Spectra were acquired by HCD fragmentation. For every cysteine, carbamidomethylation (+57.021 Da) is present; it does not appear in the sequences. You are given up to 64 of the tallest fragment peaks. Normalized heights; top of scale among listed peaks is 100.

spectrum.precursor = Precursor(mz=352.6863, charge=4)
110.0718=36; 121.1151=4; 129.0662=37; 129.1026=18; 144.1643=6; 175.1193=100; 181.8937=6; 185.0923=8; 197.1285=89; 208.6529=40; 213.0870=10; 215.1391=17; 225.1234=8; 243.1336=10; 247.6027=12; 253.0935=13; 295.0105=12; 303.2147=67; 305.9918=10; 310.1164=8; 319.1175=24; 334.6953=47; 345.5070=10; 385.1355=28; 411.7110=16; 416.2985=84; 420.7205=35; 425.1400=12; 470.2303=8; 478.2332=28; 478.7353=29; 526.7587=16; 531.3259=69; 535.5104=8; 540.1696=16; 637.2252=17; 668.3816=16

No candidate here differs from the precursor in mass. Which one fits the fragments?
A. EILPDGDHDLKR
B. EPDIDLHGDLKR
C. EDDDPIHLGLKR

A.

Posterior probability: 0.99
Assigned peaks: 175.1193: y1, 416.2985: y3, 531.3259: y4, 303.2147: y2, 334.6953: y5++, 208.6529: y3++, 110.0718: Imm-H, 420.7205: y7++, 478.7353: y8++ M+1, 478.2332: y8++, 385.1355: internal-PDGD, 637.2252: internal-PDGDHD, 215.1391: a2, 526.7587: y9++, 668.3816: y5, 411.7110: y7-H2O++, 253.0935: internal-DH, 425.1400: internal-DGDH, 213.0870: internal-PD, 243.1336: b2, 185.0923: internal-PD-CO, 310.1164: internal-GDH, 225.1234: b2-H2O